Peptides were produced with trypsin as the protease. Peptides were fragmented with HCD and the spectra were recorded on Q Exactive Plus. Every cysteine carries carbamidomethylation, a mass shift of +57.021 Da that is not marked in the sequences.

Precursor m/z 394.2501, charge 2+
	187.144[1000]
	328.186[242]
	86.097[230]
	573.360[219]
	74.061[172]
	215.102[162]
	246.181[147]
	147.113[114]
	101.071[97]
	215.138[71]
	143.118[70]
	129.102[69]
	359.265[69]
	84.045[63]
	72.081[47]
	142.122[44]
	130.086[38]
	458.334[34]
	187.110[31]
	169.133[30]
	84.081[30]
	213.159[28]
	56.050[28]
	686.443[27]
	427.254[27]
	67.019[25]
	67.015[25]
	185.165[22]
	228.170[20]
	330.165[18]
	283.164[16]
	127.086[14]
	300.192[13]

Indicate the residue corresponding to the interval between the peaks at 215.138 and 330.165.
The step is 115.027; aspartate (D) has residue mass 115.027 and matches it.

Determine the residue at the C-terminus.
K, lysine.

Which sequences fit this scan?
TIDVLVK
Estimated confidence: 99%
Other candidates: -

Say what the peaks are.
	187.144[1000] a2+
	328.186[242] int IDV
	86.097[230] L/I immonium
	573.360[219] y5+
	74.061[172] a1+
	215.102[162] int DV
	246.181[147] y2+
	147.113[114] y1+
	101.071[97] none
	215.138[71] b2+
	143.118[70] none
	129.102[69] y1-H2O+
	359.265[69] y3+
	84.045[63] none
	72.081[47] V immonium
	142.122[44] none
	130.086[38] y1-NH3+
	458.334[34] y4+
	187.110[31] int DV-CO
	169.133[30] none
	84.081[30] K-NH3 immonium
	213.159[28] int VL
	56.050[28] none
	686.443[27] y6+
	427.254[27] int DVLV
	67.019[25] none
	67.015[25] none
	185.165[22] int VL-CO
	228.170[20] y2-H2O+
	330.165[18] b3+
	283.164[16] none
	127.086[14] none
	300.192[13] none

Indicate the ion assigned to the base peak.
The ion a2+ accounts for m/z 187.144: the first 2 residues (TI), charge 1+, minus CO.

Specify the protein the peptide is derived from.
Protein translocase subunit SecA (secA, B8H392), residues 237 to 243.

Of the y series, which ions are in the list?
y1, y2, y3, y4, y5 and y6.